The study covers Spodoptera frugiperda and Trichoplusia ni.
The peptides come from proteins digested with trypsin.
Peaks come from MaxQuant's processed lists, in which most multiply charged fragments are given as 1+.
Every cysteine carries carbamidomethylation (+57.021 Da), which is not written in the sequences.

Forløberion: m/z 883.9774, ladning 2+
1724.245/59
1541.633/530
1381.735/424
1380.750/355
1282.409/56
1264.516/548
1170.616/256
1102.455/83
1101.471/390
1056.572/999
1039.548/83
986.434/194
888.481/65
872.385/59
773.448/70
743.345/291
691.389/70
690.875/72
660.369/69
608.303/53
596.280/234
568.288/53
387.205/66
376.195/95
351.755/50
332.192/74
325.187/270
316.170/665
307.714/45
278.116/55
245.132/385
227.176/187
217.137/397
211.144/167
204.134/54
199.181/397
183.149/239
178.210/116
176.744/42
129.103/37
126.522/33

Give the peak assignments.
y2 +GK (204.134), y3 +Q (332.192), y6 +NTI (660.369), y7 +I (773.448), y8 +D (888.481), y10 +PA (1056.572), y11 +N (1170.616), y13 +PI (1380.750), y13²⁺ (690.875), b2 +ML (245.132), b3 +A (316.170), b4 +A (387.205), y1-H2O (129.103), y10-NH3 (1039.548), a2 (217.137), int PI-CO (183.149), int PI (211.144), int PIN (325.187), int PINPAD (608.303)

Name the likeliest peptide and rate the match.
MLAAPINPADINTIQGK - very strong, 99%

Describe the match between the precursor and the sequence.
We calculate m/z 883.9771, so the error is +0.3 ppm.

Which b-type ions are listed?
b2, b3 and b4.